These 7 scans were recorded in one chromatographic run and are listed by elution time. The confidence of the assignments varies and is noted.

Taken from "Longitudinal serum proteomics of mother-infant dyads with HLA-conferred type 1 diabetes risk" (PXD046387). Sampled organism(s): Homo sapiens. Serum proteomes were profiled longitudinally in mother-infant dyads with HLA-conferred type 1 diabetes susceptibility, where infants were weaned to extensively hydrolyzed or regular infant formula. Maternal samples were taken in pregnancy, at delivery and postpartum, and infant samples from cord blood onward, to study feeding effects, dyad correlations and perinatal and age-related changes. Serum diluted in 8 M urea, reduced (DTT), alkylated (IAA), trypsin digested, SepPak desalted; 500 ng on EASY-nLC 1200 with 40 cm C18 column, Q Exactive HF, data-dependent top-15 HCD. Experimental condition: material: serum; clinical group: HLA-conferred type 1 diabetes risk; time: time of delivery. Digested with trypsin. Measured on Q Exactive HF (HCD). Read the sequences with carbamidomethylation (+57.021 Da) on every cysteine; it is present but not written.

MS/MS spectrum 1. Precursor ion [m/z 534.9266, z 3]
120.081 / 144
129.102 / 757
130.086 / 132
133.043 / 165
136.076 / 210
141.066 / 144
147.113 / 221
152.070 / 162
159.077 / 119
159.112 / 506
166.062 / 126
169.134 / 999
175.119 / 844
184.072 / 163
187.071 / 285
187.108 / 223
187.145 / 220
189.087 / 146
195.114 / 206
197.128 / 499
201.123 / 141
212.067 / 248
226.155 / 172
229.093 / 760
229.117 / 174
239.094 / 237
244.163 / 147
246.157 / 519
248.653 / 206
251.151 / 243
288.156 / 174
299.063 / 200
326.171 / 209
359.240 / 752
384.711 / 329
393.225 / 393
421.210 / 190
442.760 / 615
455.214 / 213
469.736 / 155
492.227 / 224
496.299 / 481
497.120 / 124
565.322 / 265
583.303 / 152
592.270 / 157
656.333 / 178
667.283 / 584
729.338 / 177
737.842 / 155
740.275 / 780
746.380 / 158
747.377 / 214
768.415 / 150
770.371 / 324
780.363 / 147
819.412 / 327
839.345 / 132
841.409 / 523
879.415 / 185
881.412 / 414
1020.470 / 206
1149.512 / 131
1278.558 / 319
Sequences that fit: none found

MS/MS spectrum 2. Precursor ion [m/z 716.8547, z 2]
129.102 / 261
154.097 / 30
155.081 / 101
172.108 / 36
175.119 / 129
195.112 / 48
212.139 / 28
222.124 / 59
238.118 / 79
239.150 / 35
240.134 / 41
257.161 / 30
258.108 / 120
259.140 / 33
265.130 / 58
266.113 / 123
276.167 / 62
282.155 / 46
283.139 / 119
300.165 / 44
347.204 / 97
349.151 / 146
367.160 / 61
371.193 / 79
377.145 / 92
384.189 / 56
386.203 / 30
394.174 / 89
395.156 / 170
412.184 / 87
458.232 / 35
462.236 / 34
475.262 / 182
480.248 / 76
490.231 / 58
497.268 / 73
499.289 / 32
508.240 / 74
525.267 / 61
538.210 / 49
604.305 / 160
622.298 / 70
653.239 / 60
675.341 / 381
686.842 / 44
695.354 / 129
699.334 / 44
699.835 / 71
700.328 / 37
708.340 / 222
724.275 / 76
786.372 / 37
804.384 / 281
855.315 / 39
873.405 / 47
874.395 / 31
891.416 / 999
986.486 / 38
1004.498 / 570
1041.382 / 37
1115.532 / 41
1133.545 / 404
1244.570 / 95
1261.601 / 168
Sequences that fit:
#1 (+43.01)-KQELSEAEQATR 0.90
Bond coverage: 11 of 11; Protein match: Complement C3 (C3, P01024); Order not fixed by the main ion series: none
Annotation: 172.108 -> b_1, 175.119 -> y_1, 258.108 -> internal QE, 259.140 -> y_2-NH3, 276.167 -> y_2, 282.155 -> b_2-H2O, 283.139 -> b_2-NH3, 300.165 -> b_2, 347.204 -> y_3, 371.193 -> internal QEL, 412.184 -> b_3-NH3, 458.232 -> y_4-NH3, 475.262 -> y_4, 525.267 -> b_4-NH3, 604.305 -> y_5, 622.298 -> y_11-H2O++, 675.341 -> y_6, 708.340 -> prec-NH3++, 786.372 -> y_7-H2O, 804.384 -> y_7, 873.405 -> y_8-H2O, 874.395 -> y_8-NH3, 891.416 -> y_8, 986.486 -> y_9-H2O, 1004.498 -> y_9, 1115.532 -> y_10-H2O, 1133.545 -> y_10, 1244.570 -> y_11-NH3, 1261.601 -> y_11

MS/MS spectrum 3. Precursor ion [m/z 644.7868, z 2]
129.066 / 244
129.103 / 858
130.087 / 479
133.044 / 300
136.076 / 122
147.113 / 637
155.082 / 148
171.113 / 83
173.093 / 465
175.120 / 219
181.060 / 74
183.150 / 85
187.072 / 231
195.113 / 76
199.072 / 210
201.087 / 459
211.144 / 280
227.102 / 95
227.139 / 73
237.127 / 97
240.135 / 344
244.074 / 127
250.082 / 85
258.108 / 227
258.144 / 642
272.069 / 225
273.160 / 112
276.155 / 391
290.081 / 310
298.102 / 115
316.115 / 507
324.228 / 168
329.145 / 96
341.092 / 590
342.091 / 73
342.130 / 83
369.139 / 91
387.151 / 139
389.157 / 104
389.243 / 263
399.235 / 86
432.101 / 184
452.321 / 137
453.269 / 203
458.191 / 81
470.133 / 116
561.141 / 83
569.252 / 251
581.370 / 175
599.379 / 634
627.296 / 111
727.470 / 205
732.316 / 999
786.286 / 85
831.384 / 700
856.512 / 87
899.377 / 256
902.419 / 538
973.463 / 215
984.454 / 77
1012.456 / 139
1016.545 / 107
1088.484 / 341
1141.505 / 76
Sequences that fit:
#1 AEGT(+27.99)AVYYCAR 0.90
Bond coverage: 7 of 10; Protein match: Probable non-functional immunoglobulin heavy variable 3-38 (IGHV3-38, A0A0C4DH36); Order not fixed by the main ion series: A1-E2, Y8-A10
Annotation: 133.044 -> immonium C(cam), 136.076 -> immonium Y, 173.093 -> a_2, 175.120 -> y_1, 201.087 -> b_2, 258.108 -> b_3, 298.102 -> internal EGT(+27.99)-H2O, 316.115 -> internal EGT(+27.99), 369.139 -> b_4-H2O, 387.151 -> b_4, 389.157 -> y_3-NH3, 458.191 -> b_5, 569.252 -> y_4, 732.316 -> y_5, 831.384 -> y_6, 902.419 -> y_7, 1088.484 -> y_9

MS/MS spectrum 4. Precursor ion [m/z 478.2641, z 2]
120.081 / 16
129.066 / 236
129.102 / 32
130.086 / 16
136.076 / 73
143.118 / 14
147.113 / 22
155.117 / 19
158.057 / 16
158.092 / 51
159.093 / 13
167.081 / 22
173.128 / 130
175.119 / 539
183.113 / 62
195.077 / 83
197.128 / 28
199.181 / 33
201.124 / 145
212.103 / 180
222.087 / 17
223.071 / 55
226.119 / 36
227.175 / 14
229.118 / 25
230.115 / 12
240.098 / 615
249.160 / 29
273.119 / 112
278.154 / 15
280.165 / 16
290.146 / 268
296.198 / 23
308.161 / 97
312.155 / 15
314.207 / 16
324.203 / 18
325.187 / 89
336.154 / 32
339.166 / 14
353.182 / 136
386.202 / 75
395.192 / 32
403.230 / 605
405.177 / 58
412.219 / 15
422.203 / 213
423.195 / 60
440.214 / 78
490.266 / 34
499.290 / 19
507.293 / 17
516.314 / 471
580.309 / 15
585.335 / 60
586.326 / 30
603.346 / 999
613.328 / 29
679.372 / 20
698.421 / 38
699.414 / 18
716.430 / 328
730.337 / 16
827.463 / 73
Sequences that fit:
#1 (-18.01)-EQLSLLDR 0.75
Annotation: 158.092 -> y_1-NH3, 173.128 -> internal LS-CO, 175.119 -> y_1, 183.113 -> internal LS-H2O, 199.181 -> internal LL-CO, 201.124 -> internal LS, 212.103 -> a_2, 222.087 -> b_2-H2O, 223.071 -> b_2-NH3, 227.175 -> internal LL, 229.118 -> internal LD, 240.098 -> b_2, 273.119 -> y_2-NH3, 290.146 -> y_2, 296.198 -> internal LSL-H2O, 314.207 -> internal LSL, 325.187 -> a_3, 336.154 -> b_3-NH3, 353.182 -> b_3, 386.202 -> y_3-NH3, 403.230 -> y_3, 412.219 -> a_4, 422.203 -> b_4-H2O, 440.214 -> b_4, 499.290 -> y_4-NH3, 516.314 -> y_4, 585.335 -> y_5-H2O, 603.346 -> y_5, 698.421 -> y_6-H2O, 716.430 -> y_6, 827.463 -> y_7-NH3

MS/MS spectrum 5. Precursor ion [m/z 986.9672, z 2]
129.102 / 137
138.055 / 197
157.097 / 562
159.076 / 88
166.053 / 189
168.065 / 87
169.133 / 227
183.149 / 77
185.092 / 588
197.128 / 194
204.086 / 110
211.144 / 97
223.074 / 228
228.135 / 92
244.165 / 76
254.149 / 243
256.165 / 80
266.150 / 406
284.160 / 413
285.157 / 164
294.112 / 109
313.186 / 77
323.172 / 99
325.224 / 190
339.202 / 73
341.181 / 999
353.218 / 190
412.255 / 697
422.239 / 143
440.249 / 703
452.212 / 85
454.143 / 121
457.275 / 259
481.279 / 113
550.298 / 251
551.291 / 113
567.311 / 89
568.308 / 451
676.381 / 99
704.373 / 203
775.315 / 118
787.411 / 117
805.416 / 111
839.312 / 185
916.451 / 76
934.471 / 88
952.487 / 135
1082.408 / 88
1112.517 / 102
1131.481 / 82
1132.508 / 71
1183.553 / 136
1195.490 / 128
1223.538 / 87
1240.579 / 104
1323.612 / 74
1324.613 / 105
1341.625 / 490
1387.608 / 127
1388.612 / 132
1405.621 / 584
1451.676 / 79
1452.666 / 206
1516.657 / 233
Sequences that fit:
#1 SPVGVQPILNEHTFCAGM(+15.99) 0.99
Bond coverage: 12 of 17; Protein match: Haptoglobin (HP, P00738); Order not fixed by the main ion series: S1-P2, P7-I8, N10-E11, H12-F14
Annotation: 157.097 -> a_2, 159.076 -> y_2-CH4SO, 166.053 -> y_1, 169.133 -> internal PV-CO, 183.149 -> internal PI-CO, 185.092 -> b_2, 197.128 -> internal PV, 211.144 -> internal PI, 223.074 -> y_2, 228.135 -> internal VQ, 254.149 -> internal PVG, 256.165 -> a_3, 266.150 -> b_3-H2O, 284.160 -> b_3, 285.157 -> internal GVQ, 294.112 -> y_3, 313.186 -> a_4, 323.172 -> b_4-H2O, 339.202 -> internal QPI, 341.181 -> b_4, 353.218 -> internal PVGV, 412.255 -> a_5, 422.239 -> b_5-H2O, 440.249 -> b_5, 454.143 -> y_4, 481.279 -> internal PVGVQ, 550.298 -> b_6-H2O, 567.311 -> internal PILNE, 568.308 -> b_6, 704.373 -> internal PILNEH, 775.315 -> y_7-CH4SO, 839.312 -> y_7, 1082.408 -> y_9, 1131.481 -> y_10-CH4SO, 1195.490 -> y_10, 1341.625 -> y_12-CH4SO, 1387.608 -> y_12-H2O, 1388.612 -> y_12-H2O isotope, 1405.621 -> y_12, 1516.657 -> y_13-NH3

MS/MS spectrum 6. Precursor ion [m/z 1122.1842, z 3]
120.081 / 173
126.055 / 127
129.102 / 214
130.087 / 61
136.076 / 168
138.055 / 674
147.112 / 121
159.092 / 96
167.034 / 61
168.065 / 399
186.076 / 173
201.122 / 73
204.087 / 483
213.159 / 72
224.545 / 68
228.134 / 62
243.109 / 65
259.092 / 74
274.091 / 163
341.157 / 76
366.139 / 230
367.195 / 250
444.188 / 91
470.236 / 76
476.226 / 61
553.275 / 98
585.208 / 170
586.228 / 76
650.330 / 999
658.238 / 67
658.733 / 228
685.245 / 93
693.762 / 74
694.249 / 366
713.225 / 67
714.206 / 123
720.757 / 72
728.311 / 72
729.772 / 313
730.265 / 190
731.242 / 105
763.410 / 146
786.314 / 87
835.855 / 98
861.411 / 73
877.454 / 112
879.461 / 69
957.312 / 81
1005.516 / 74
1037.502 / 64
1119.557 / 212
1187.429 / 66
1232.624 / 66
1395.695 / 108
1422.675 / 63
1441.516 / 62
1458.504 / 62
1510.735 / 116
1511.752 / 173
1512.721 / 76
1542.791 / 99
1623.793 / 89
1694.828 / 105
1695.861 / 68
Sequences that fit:
#1 QPN(+0.98)CDDPETEEAALVAIDYINQNLPWGYK 0.90
Bond coverage: 18 of 28; Protein match: Alpha-2-HS-glycoprotein (AHSG, P02765); Order not fixed by the main ion series: Q1-N3, C4-D6, P7-E8, T9-E10, E11-A13, L14-V15, G27-Y28
Annotation: 129.102 -> y_1-H2O, 130.087 -> y_1-NH3, 136.076 -> immonium Y, 147.112 -> y_1, 159.092 -> immonium W, 341.157 -> internal PWG, 367.195 -> y_3, 470.236 -> internal INQN, 553.275 -> y_4, 650.330 -> y_5, 713.225 -> b_6-H2O, 714.206 -> b_6-NH3, 731.242 -> b_6, 763.410 -> y_6, 877.454 -> y_7, 957.312 -> b_8, 1005.516 -> y_8, 1119.557 -> y_9, 1187.429 -> b_10, 1232.624 -> y_10, 1395.695 -> y_11, 1441.516 -> b_13-NH3, 1458.504 -> b_13, 1510.735 -> y_12, 1511.752 -> y_12 isotope, 1512.721 -> y_26++, 1623.793 -> y_13, 1694.828 -> y_14

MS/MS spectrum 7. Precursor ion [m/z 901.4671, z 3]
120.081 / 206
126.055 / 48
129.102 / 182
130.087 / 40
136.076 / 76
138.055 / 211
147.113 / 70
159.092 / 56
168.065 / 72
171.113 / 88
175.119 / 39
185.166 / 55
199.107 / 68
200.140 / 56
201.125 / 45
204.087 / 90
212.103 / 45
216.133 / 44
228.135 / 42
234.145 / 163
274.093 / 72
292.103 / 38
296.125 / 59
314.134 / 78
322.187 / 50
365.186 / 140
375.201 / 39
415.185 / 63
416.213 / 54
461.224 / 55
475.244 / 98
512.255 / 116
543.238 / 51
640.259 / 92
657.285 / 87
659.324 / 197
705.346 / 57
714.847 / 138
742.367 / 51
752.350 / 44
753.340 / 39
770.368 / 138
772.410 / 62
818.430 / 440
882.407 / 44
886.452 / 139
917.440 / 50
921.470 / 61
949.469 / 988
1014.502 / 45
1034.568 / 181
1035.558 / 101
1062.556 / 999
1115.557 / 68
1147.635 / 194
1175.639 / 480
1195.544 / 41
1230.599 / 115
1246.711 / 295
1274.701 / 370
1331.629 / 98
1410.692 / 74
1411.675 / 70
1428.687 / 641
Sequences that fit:
#1 (+43.01)-FNRPFLMIIVPTDTQNIFFMSK 0.85
Bond coverage: 18 of 21; Protein match: Alpha-1-antichymotrypsin (SERPINA3, P01011); Order not fixed by the main ion series: F1-R3, P4-F5
Annotation: 120.081 -> immonium F, 129.102 -> y_1-H2O, 130.087 -> y_1-NH3, 147.113 -> y_1, 171.113 -> internal PT-CO, 199.107 -> internal PT, 200.140 -> internal NI-CO, 216.133 -> y_2-H2O, 228.135 -> internal NI, 234.145 -> y_2, 296.125 -> internal PTD-H2O, 314.134 -> internal PTD, 365.186 -> y_3, 375.201 -> internal NIF, 415.185 -> internal PTDT, 461.224 -> b_3, 475.244 -> b_7++, 512.255 -> y_4, 543.238 -> internal PTDTQ, 657.285 -> internal PTDTQN, 659.324 -> y_5, 705.346 -> b_5, 714.847 -> y_12++, 772.410 -> y_6, 818.430 -> b_6, 886.452 -> y_7, 949.469 -> b_7, 1014.502 -> y_8, 1034.568 -> a_8, 1062.556 -> b_8, 1115.557 -> y_9, 1175.639 -> b_9, 1230.599 -> y_10, 1246.711 -> a_10, 1274.701 -> b_10, 1331.629 -> y_11, 1410.692 -> y_12-H2O, 1411.675 -> y_12-NH3, 1428.687 -> y_12